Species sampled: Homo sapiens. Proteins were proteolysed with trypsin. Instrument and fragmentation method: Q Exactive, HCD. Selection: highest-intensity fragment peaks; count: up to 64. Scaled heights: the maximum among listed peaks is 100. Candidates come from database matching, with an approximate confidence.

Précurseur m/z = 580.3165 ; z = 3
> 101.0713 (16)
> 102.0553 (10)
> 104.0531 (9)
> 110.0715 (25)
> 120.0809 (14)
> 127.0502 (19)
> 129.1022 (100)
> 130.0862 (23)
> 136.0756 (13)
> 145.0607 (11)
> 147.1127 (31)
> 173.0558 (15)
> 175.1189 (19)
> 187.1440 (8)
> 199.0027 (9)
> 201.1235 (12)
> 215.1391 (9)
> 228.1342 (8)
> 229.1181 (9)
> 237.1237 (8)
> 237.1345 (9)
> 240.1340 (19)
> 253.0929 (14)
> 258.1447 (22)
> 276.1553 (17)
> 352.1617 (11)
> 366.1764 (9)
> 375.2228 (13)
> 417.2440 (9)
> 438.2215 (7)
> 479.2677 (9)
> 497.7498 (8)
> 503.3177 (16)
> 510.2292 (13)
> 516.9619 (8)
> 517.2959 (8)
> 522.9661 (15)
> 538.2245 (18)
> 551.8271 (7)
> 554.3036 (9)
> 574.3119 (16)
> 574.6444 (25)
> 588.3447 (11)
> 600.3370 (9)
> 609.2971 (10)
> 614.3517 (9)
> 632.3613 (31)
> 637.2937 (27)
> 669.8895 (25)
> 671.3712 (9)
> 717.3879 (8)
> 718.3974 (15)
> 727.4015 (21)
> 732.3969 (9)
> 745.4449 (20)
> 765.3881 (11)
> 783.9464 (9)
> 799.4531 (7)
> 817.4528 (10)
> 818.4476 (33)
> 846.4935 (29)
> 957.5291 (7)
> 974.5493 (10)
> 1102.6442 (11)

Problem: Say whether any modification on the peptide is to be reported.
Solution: No.

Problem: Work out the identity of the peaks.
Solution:
| m/z | ion |
|---|---|
| 147.1127 | y1 +K |
| 276.1553 | y2 +E |
| 375.2228 | y3 +V |
| 503.3177 | y4 +K |
| 632.3613 | y5 +E |
| 745.4449 | y6 +L |
| 846.4935 | y7 +T |
| 974.5493 | y8 +Q |
| 1102.6442 | y9 +K |
| 551.8271 | y9++ |
| 669.8895 | y11++ +HV |
| 727.4015 | y12++ +D |
| 783.9464 | y13++ +I |
| 522.9661 | y13+++ |
| 173.0558 | b2 +GD |
| 538.2245 | b5 +IDH |
| 637.2937 | b6 +V |
| 765.3881 | b7 +K |
| 497.7498 | b9++ +QT |
| 732.3969 | b13++ |
| 129.1022 | y1-H2O |
| 130.0862 | y1-NH3 |
| 614.3517 | y5-H2O |
| 957.5291 | y8-NH3 |
| 479.2677 | y8-NH3++ |
| 718.3974 | y12-H2O++ |
| 438.2215 | b8-H2O++ |
| 145.0607 | a2 |
| 258.1447 | a3 |
| 510.2292 | a5 |
| 609.2971 | a6 |
| 574.3119 | prec-H2O+++ |
| 574.6444 | prec-NH3+++ |
| 187.1440 | internal TL-CO |
| 201.1235 | internal DI-CO |
| 215.1391 | internal TL |
| 229.1181 | internal DI |
| 237.1345 | internal HV |
| 253.0929 | internal DH |
| 352.1617 | internal DHV |
| 366.1764 | internal IDH |
| 101.0713 | imm(Q) |
| 102.0553 | imm(E) |
| 110.0715 | imm(H) |

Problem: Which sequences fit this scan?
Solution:
1. GDIDHVKQTLEKVEK [near certain]